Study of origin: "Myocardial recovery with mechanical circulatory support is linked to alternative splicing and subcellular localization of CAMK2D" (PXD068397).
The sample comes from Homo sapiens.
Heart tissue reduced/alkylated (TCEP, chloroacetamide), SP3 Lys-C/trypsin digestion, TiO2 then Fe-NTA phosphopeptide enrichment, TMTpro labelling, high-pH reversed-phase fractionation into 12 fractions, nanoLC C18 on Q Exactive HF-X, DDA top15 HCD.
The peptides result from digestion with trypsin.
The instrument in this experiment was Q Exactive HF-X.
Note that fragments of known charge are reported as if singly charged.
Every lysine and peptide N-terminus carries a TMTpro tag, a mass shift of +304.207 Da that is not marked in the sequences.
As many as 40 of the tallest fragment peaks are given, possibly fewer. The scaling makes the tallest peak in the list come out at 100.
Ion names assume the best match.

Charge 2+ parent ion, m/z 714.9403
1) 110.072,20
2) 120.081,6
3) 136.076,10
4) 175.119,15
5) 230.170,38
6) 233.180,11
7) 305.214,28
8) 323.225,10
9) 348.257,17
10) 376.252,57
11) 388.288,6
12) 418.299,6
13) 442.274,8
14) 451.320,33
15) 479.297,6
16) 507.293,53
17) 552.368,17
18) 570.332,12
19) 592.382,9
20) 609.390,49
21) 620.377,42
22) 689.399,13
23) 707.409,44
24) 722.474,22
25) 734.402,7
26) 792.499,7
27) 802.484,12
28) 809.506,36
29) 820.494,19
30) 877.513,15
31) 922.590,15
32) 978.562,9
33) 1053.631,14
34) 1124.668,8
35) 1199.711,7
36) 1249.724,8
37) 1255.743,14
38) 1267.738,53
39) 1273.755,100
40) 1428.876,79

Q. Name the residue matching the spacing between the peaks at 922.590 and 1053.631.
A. The gap comes to 131.041. The residue that fits is methionine (M), residue mass 131.040.

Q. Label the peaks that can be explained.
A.
| m/z | ion |
|---|---|
| 451.320 | y1 |
| 552.368 | y2 |
| 609.390 | y3 |
| 722.474 | y4 |
| 809.506 | y5 |
| 922.590 | y6 |
| 1053.631 | y7 |
| 376.252 | b1 |
| 507.293 | b2 |
| 620.377 | b3 |
| 707.409 | b4 |
| 820.494 | b5 |
| 877.513 | b6 |
| 978.562 | b7 |
| 689.399 | b4-18 |
| 802.484 | b5-18 |
| 348.257 | a1 |
| 479.297 | a2 |
| 592.382 | a3 |
| 792.499 | a5 |
| 1428.876 | parent |
| 305.214 | intact tag |

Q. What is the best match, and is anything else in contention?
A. {"AMLSLGTK": 0.99}

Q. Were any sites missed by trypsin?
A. None present.

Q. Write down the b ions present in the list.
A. b1, b2, b3, b4, b5, b6 and b7.

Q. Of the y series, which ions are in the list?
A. y1, y2, y3, y4, y5, y6 and y7.

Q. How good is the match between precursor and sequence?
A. The calculated m/z comes out at 714.9406, for an error of -0.5 ppm.